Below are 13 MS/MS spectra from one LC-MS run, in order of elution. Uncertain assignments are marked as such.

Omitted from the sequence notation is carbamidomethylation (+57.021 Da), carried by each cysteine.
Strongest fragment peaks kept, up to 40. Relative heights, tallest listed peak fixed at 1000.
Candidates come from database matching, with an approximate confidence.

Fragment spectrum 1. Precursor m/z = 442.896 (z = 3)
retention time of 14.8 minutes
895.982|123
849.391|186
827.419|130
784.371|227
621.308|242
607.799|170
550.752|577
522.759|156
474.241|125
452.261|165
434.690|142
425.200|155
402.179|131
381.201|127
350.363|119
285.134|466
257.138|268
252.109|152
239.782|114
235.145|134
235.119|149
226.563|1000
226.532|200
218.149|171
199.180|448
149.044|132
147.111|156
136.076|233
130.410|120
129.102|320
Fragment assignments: 147.111 y1 | 218.149 y2 | 452.261 y4 | 849.391 y7 | 425.200 y7^2+ | 550.752 y10^2+ | 129.102 y1-18 | 199.180 a2 | 252.109 int(GGH)
Matches:
- LIGGHHEMPHAK - probable
Monoisotopic mass: 1325.6663 Da

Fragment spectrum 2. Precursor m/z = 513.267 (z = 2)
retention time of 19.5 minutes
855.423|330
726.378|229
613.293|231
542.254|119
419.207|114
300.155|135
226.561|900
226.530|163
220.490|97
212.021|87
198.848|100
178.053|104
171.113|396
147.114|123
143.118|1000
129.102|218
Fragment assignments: 147.114 y1 | 542.254 y4 | 613.293 y5 | 726.378 y6 | 855.423 y7 | 171.113 b2 | 300.155 b3 | 129.102 y1-18 | 419.207 y7-18^2+ | 143.118 a2
Matches:
- GIELAHEEK - secure
Monoisotopic mass: 1024.5189 Da

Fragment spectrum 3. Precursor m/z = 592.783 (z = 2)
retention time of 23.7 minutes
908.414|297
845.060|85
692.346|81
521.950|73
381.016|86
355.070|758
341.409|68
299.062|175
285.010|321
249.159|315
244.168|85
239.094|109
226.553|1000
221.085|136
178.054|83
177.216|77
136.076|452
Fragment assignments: 244.168 y2 | 692.346 y6 | 908.414 y8 | 249.159 a2 | 136.076 imm Y
Matches:
- YISEGNNYPK - probable
Monoisotopic mass: 1183.5510 Da
Organism: Fervidobacterium changbaicum

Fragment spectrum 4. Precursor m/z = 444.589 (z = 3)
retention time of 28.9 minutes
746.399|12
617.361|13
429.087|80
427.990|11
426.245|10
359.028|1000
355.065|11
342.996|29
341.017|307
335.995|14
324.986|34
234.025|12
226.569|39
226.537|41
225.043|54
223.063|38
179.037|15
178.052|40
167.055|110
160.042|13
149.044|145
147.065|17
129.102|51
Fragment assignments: 617.361 y5 | 746.399 y6
Matches:
- KESLKEELSIR - uncertain

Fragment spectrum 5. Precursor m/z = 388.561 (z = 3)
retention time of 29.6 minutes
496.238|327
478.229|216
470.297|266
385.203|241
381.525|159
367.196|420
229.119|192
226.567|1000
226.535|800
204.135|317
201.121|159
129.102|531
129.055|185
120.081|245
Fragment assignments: 204.135 y2 | 367.196 y3 | 496.238 y4 | 470.297 b4 | 129.102 y1-18 | 478.229 y4-18
Matches:
- LKEVVVEYGK - probable
Monoisotopic mass: 1162.6598 Da
Organism: Fervidobacterium changbaicum

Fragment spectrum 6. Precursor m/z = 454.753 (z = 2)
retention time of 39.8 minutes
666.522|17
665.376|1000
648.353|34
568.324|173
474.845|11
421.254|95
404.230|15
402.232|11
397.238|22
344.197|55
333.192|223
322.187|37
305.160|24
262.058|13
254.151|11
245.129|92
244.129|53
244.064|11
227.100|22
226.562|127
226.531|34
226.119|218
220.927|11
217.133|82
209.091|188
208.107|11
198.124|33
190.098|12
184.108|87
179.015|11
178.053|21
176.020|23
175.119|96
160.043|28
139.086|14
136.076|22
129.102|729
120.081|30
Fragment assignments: 175.119 y1 | 322.187 y2 | 421.254 y3 | 568.324 y4 | 665.376 y5 | 333.192 y5^2+ | 397.238 y6^2+ | 244.129 b2 | 305.160 y2-17 | 404.230 y3-17 | 648.353 y5-17 | 226.119 b2-18 | 227.100 b2-17 | 217.133 int(PF-28) | 245.129 int(PF) | 344.197 int(PFV) | 120.081 imm F
Matches:
- DKPFVFR - secure
Monoisotopic mass: 907.4916 Da
Organism: Fervidobacterium changbaicum

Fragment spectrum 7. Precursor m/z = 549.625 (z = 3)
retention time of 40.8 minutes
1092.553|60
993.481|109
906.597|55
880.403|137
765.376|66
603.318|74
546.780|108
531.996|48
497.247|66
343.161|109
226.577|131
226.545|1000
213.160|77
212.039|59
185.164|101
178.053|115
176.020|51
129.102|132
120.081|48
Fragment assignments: 765.376 y7 | 880.403 y8 | 993.481 y9 | 497.247 y9^2+ | 1092.553 y10 | 546.780 y10^2+ | 603.318 y11^2+ | 343.161 b4
Matches:
- AGVDVIVIDTAHGHSR - probable
Monoisotopic mass: 1645.8536 Da

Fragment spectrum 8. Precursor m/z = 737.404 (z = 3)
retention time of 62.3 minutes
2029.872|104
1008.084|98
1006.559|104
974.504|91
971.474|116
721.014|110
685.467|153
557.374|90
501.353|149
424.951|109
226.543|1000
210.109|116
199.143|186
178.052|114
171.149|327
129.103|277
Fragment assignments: 501.353 y4 | 685.467 y6 | 199.143 b2 | 129.103 y1-18 | 171.149 a2
Matches:
- VVDFSKPYFEANQAIVVRK - uncertain

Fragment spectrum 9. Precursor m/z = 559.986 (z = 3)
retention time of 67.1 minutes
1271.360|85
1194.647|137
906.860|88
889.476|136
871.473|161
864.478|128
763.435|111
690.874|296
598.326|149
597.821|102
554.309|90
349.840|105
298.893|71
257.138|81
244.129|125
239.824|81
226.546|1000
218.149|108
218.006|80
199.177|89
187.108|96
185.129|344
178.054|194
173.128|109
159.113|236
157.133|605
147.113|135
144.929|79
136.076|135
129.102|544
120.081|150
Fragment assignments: 147.113 y1 | 218.149 y2 | 763.435 y7 | 864.478 y8 | 554.309 y10^2+ | 1194.647 y11 | 597.821 y11^2+ | 690.874 y13^2+ | 185.129 b2 | 129.102 y1-18 | 157.133 a2 | 120.081 imm F | 598.326 y11^2+ iso1
Matches:
- ALISVSDKTGIVEFAK - secure
Monoisotopic mass: 1676.9349 Da
Organism: Fervidobacterium changbaicum

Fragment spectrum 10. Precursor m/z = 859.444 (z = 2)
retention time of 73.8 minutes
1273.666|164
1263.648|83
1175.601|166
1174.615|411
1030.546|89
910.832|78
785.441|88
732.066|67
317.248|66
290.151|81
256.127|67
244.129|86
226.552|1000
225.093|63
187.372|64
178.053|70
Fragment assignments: 785.441 y7 | 1263.648 y10
Matches:
- ALNGVYWEVHGGFLR - uncertain

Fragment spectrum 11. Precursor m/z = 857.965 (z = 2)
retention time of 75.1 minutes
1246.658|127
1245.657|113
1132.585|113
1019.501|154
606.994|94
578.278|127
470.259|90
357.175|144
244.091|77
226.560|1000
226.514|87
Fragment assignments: 578.278 y6 | 1019.501 y10 | 1132.585 y11 | 1245.657 y12 | 357.175 b3 | 470.259 b4 | 244.091 int(GEG) | 1246.658 y12 iso1
Matches:
- IQDILIEVNVSGEGTK - probable
Monoisotopic mass: 1713.9149 Da

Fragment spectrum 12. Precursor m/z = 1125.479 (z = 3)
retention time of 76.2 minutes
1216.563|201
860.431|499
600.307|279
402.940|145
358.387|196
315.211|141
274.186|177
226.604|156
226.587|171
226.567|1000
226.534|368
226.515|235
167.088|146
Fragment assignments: 274.186 y2 | 600.307 y5 | 860.431 y7 | 1216.563 y12
Matches:
- NGEM[+15.9949]EADVVEVMACNYGCIGGGGQPYPNDVR - outside chance
- NGEMEADVVEVM[+15.9949]ACNYGCIGGGGQPYPNDVR - outside chance
The doubt is over which residue is modified.

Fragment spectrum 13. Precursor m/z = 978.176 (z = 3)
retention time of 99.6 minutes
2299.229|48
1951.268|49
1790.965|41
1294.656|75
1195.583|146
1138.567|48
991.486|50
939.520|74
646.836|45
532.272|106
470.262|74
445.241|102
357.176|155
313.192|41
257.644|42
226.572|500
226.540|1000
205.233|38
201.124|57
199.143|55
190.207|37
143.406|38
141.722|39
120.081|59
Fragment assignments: 445.241 y4 | 532.272 y5 | 991.486 y9 | 1138.567 y10 | 1195.583 y11 | 1294.656 y12 | 357.176 b3 | 470.262 b4 | 939.520 b8 | 201.124 a2 | 120.081 imm F
Matches:
- DIQIIENIPSMSVVVVGFSWSVSPNSK - probable
Monoisotopic mass: 2931.5052 Da

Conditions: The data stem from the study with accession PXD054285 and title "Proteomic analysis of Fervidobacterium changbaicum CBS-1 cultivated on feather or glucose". The material is from Fervidobacterium changbaicum. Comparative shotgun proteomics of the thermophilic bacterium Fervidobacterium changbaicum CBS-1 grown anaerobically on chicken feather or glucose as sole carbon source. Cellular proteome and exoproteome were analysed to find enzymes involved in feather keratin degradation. The sample: strain: CBS-1; genome: CP026721. For digestion, trypsin was used. Data were collected on Orbitrap Exploris 480.